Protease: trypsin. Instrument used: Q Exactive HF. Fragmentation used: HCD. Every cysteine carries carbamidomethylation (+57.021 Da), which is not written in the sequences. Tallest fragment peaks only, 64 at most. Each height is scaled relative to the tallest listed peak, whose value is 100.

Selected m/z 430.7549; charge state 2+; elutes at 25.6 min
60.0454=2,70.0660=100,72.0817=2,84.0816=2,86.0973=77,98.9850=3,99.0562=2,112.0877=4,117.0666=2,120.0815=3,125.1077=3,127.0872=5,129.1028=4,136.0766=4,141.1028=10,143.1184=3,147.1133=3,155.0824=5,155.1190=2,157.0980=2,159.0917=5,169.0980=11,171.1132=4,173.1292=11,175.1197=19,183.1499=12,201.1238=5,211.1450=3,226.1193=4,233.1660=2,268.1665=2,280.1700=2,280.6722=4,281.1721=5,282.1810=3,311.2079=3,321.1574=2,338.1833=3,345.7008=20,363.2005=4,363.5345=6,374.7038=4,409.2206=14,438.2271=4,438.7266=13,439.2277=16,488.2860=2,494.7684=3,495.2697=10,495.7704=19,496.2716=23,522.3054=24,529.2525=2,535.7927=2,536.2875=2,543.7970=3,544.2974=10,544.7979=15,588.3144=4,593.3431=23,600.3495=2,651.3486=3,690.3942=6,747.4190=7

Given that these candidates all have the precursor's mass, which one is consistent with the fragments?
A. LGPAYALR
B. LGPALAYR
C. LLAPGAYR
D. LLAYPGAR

Answer: B
Matching the b and y ions to the spectrum gives 8 for A, 10 for B, 4 for C and 2 for D.

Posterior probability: 99%
Peak identities: immonium P (70.0660), immonium L/I (86.0973), immonium R-NH3 (112.0877), GP-CO internal (127.0872), immonium Y (136.0766), PA-CO internal (141.1028), a2 (143.1184), GP internal (155.0824), PA internal (169.0980), b2 (171.1132), y1 (175.1197), GPA internal (226.1193), b3 (268.1665), PAL internal (282.1810), y2-NH3 (321.1574), y2 (338.1833), y6^2 (345.7008), y3 (409.2206), y4 (522.3054), y5 (593.3431), y6 (690.3942), y7 (747.4190)